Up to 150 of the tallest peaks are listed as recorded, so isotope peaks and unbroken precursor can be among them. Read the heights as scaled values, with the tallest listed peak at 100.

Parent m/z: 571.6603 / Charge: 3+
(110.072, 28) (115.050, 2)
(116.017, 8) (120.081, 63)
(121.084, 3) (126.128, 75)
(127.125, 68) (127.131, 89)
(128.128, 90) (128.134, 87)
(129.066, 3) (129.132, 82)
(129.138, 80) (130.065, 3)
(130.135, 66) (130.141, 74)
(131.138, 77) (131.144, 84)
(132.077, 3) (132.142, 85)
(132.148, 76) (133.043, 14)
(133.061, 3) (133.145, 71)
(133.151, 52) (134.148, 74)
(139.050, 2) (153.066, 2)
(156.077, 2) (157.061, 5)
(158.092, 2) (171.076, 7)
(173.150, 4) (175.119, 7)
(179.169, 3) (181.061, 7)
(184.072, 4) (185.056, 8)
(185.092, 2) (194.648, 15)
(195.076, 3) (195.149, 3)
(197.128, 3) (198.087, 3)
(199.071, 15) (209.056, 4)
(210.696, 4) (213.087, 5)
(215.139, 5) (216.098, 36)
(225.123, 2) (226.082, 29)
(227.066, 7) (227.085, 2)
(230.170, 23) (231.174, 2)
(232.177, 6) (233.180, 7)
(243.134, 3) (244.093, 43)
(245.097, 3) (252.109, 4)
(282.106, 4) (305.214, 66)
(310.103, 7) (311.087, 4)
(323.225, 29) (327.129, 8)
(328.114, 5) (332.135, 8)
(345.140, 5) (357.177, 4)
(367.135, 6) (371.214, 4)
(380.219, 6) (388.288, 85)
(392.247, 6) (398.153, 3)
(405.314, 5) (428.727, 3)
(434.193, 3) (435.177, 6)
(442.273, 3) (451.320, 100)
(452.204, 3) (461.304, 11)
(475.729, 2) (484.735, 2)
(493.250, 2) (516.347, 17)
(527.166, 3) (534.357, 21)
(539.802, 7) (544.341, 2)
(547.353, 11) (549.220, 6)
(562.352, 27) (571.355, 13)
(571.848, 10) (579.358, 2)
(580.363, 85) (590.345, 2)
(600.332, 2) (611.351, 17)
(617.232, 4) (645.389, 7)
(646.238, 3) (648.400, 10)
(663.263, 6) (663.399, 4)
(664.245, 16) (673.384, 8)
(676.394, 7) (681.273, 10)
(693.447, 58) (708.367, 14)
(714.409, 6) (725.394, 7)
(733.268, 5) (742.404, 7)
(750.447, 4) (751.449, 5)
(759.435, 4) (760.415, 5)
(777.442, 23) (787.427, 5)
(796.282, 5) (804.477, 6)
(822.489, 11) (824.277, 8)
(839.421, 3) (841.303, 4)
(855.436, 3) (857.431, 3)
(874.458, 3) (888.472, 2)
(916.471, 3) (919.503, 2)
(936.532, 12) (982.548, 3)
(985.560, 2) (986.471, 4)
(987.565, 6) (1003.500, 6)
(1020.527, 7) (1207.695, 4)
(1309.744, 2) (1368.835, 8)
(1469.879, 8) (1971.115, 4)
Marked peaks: y1 +K[+304.2071] = 451.320, y2 +E = 580.363, y3 +L = 693.447, y4 +E = 822.489, y5 +N = 936.532, y6 +K[+304.2071] = 1368.835, y7 +T = 1469.879, b2 +NE = 244.093, b3 +T = 345.140, b4 +K[+304.2071] = 777.442, b6 +NE = 1020.527, y2-H2O = 562.352, y4-H2O = 804.477, y5-NH3 = 919.503, b2-H2O = 226.082, b2-NH3 = 227.066, b3-H2O = 327.129, b3-NH3 = 328.114, b4-H2O = 759.435, b4-NH3 = 760.415, b4-H2O^2+ = 380.219, b5-NH3 = 874.458, b6-NH3 = 1003.500, a2 = 216.098, int(EL-CO) = 215.139, int(EL-H2O) = 225.123, int(EL) = 243.134, int(NEL) = 357.177, int(TK[+304.2071]-H2O) = 516.347, int(TK[+304.2071]) = 534.357, int(K[+304.2071]N) = 547.353, int(ETK[+304.2071]-H2O) = 645.389, int(TK[+304.2071]N) = 648.400, int(ETK[+304.2071]) = 663.399, int(K[+304.2071]NE) = 676.394, intact tag = 305.214, reporter = 126.128, reporter = 127.125, reporter = 127.131, reporter = 128.128, reporter = 128.134, reporter = 129.132, reporter = 129.138, reporter = 130.135, reporter = 130.141, reporter = 131.138, reporter = 131.144, reporter = 132.142, reporter = 132.148, reporter = 133.145, reporter = 133.151, reporter = 134.148, b2-H2O M+1 = 227.085, b2 M+1 = 245.097
Sequence: NETK[+304.2071]NELEK[+304.2071]
Match probability: 99%
Molecular formula: C61[13C]14H127N15[15N]4O25
Precursor mass error: -0.6 ppm
Explained intensity: 73%
Bonds covered: 7 of 8
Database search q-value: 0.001
Protein match: Dynamin-like GTPase OPA1, mitochondrial (OPA1, A0A9F5N2A1)
Residues: 613-621

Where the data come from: Sample source (organism): Python bivittatus. Sample conditions: material: heart ventricle tissue; mixed: pooled feeding timepoints (TMT multiplex). The proteins underwent trypsin digestion. Data were collected on Q Exactive HF-X. Charge deconvolution was applied to those fragments whose charge was readable.